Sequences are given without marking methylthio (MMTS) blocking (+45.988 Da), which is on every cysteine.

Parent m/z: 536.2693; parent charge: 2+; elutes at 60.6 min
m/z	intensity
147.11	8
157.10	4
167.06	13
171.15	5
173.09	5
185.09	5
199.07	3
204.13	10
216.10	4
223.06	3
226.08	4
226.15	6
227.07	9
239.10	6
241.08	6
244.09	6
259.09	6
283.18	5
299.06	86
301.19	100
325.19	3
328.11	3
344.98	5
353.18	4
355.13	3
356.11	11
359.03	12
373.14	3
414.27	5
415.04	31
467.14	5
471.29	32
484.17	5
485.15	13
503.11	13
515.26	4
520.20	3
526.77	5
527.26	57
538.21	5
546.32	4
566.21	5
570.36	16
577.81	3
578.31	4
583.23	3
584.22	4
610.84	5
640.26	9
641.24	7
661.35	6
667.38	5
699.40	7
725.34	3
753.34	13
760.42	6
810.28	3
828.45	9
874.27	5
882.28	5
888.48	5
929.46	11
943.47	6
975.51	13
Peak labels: 147.11 [y1+]; 157.10 [int VG]; 204.13 [y2+]; 216.10 [a2+]; 226.08 [b2-H2O+]; 227.07 [b2-NH3+]; 241.08 [int EQ[Deamidated]-H2O]; 244.09 [b2+]; 259.09 [int EQ[Deamidated]]; 283.18 [y3-H2O+]; 301.19 [y3+]; 325.19 [int GLPG]; 355.13 [b3-H2O+]; 356.11 [b3-NH3+]; 373.14 [b3+]; 414.27 [y4+]; 471.29 [y5+]; 484.17 [b4-H2O+]; 485.15 [b4-NH3+]; 527.26 [p-H2O++]; 570.36 [y6+]; 583.23 [b5-H2O+]; 584.22 [b5-NH3+]; 640.26 [b6-H2O+]; 641.24 [b6-NH3+]; 699.40 [y7+]; 753.34 [b7-H2O+]; 828.45 [y8+]; 943.47 [y9+]
Suggested sequence: QDEQ[Deamidated]VGLPGK (very high, 99%)
Mods: deamidation on Q4
Monoisotopic mass: 1070.5244 Da
Bond coverage: 9 of 9
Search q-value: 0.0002

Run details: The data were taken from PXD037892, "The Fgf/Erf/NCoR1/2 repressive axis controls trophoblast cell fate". The sample originates from Mus musculus. Recorded for this sample: strain: TSGFP trophoblast stem cell line; material: trophoblast stem cells; genotype: Tbl1x-3xFlag overexpression; treatment: PD0325901; dose: 3 µM; extract: anti-FLAG co-immunoprecipitation of nuclear extract, on-bead digest; method: Orbitrap Fusion Lumos. Digested with trypsin. Tandem mass spectra were obtained by HCD.